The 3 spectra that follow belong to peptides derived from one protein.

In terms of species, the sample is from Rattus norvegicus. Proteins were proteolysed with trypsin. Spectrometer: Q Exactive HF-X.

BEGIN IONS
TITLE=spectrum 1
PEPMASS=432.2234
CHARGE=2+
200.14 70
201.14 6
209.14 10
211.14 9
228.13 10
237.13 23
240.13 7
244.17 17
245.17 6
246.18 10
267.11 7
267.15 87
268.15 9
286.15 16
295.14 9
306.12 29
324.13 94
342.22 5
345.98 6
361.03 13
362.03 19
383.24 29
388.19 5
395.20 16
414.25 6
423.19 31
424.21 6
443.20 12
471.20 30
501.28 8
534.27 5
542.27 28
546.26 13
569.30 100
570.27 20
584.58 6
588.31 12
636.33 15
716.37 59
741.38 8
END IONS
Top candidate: FFGEHVK (0.90)
Fragment ions: 246.18 y2+ | 383.24 y3+ | 569.30 y5+ | 716.37 y6+ | 295.14 b2+ | 267.15 a2+ | 306.12 int(GEH-H2O) | 324.13 int(GEH) | 471.20 int(FGEH)

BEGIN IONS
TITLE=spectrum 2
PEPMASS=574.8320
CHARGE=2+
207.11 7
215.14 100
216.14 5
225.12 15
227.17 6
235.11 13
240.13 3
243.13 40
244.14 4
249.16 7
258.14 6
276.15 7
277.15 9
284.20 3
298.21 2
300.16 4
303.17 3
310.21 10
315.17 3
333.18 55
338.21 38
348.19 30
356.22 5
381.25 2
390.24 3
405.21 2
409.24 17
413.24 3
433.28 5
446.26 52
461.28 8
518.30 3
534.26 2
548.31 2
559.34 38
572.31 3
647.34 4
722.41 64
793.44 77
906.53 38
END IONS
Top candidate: ELLAYLLGEK (0.99)
Fragment ions: 276.15 y2+ | 333.18 y3+ | 446.26 y4+ | 559.34 y5+ | 722.41 y6+ | 793.44 y7+ | 906.53 y8+ | 243.13 b2+ | 356.22 b3+ | 258.14 y2-H2O+ | 315.17 y3-H2O+ | 225.12 b2-H2O+ | 338.21 b3-H2O+ | 409.24 b4-H2O+ | 572.31 b5-H2O+ | 215.14 a2+ | 298.21 int(LLA) | 348.19 int(LAY) | 390.24 int(YLL) | 413.24 int(LLGE)

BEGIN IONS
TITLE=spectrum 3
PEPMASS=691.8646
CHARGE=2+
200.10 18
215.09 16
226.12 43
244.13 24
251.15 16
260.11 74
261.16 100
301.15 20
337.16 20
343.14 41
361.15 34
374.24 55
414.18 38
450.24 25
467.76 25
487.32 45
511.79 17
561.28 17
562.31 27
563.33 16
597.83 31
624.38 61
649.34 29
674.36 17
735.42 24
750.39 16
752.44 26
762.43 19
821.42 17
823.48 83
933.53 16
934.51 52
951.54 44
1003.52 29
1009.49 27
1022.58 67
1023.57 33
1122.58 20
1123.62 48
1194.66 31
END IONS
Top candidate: GMATAQAQHLLNK (0.99)
Fragment ions: 261.16 y2+ | 374.24 y3+ | 487.32 y4+ | 624.38 y5+ | 752.44 y6+ | 823.48 y7+ | 951.54 y8+ | 1022.58 y9+ | 511.79 y9++ | 1123.62 y10+ | 562.31 y10++ | 1194.66 y11+ | 597.83 y11++ | 260.11 b3+ | 361.15 b4+ | 1009.49 b10+ | 1122.58 b11+ | 244.13 y2-NH3+ | 735.42 y6-NH3+ | 934.51 y8-NH3+ | 467.76 y8-NH3++ | 343.14 b4-H2O+ | 414.18 b5-H2O+ | 251.15 int(HL) | 301.15 int(TAQ) | 337.16 int(AQH)

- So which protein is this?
  Glutathione S-transferase kappa 1 (Gstk1, P24473).

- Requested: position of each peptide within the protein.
  FFGEHVK (87-93), GMATAQAQHLLNK (146-158), ELLAYLLGEK (204-213).

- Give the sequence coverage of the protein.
  Covered: 30 of 226 residues = 13%.